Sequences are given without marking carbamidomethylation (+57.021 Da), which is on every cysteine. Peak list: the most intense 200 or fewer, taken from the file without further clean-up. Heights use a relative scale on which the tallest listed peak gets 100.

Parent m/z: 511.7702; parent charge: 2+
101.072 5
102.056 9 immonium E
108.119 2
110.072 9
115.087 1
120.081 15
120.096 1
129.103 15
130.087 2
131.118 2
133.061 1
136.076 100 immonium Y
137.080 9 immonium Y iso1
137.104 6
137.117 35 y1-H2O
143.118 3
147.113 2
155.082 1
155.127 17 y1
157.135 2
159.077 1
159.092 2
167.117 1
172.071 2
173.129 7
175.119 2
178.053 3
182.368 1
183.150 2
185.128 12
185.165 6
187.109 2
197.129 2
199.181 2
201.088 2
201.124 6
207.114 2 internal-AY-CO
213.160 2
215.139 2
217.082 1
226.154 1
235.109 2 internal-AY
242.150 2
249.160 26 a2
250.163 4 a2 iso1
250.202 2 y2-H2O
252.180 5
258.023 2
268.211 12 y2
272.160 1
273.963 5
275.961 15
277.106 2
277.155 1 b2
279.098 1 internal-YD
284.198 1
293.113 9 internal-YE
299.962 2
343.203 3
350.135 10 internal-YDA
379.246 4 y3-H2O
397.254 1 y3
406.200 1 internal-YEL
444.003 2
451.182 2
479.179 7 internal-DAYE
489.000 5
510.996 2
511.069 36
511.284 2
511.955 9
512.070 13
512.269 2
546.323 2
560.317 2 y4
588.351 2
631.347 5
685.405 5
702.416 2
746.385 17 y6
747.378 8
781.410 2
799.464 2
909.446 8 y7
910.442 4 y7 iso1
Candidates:
  LYDAYELK(+8.01) (confidence 99%)
Modifications: a heavy SILAC label on K8
Molecular formula: C42[13C]6H71N7[15N]2O15
Bond coverage: 6 of 7
Protein match: Annexin A5 (ANXA5, P08758)
Precursor neutral mass: 1021.526 Da

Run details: Sample details: organism: Homo sapiens; hepatitis C virus; strain: Huh7.5; material: cell lysate streptavidin pull-down; extract: biotinylated proteins, streptavidin enrichment, in-gel trypsin digest. Protein cleavage by trypsin. Recorded with HCD fragmentation (instrument: Q Exactive).